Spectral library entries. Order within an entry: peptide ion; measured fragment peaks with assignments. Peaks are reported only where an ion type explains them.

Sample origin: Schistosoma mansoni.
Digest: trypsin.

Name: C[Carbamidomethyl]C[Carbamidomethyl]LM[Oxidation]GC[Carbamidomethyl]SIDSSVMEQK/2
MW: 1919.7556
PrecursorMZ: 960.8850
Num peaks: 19
147.112 237 y1
258.143 299 y2-NH3
275.172 153 y2
293.073 116 a2
321.068 999 b2
365.096 37 internal-M[Oxidation]GC[Carbamidomethyl]
386.203 301 y3-H2O
404.211 85 y3
434.153 731 b3
535.253 328 y4
562.270 40 y10++
634.316 82 y5
703.337 63 y6-H2O
721.345 48 y6
808.386 105 y7
923.414 104 y8
1123.526 97 y10
1340.570 189 y12
1487.629 88 y13
Estimated confidence: 0.99